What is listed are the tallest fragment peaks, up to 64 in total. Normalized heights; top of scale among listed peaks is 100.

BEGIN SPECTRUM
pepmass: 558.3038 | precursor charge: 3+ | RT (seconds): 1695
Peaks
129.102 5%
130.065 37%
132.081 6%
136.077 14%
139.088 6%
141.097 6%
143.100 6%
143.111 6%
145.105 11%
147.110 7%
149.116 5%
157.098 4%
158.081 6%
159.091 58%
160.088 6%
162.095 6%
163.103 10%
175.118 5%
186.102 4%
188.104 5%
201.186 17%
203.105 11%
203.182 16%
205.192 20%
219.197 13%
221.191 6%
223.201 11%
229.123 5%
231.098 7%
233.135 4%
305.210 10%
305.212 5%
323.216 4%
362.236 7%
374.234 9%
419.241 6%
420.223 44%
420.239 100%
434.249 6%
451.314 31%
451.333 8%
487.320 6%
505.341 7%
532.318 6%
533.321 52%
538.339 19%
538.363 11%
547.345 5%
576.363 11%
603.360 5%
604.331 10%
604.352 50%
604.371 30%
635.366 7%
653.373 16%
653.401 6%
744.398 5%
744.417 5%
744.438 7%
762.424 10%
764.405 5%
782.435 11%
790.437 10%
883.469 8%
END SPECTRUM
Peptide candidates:
1. [+304.2054]-DIAWTEDSK[+304.2054] (almost certain, 99%)
Elemental formula: C60[13C]14H117N17[15N]2O24
Calculated monoisotopic mass: 1671.8929 Da
Error: -2.0 ppm
Intensity explained: 44%
Bond coverage: 7 of 8
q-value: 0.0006
Protein's organism: Felis catus
Identified fragments: 159.091 -> imm(W), 231.098 -> internal TE, 305.212 -> tag ion, 420.239 -> b1, 451.314 -> y1, 533.321 -> b2, 538.339 -> y2, 576.363 -> a3, 604.352 -> b3, 635.366 -> y3-H2O, 653.373 -> y3, 764.405 -> y4-H2O, 790.437 -> b4, 883.469 -> y5

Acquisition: Species sampled: Felis catus. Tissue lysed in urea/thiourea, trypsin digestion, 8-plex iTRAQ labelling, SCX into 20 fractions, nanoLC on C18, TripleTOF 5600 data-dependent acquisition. Experimental condition: time: 7 days post-infection. The digestion used trypsin. The spectra were recorded on TripleTOF 5600.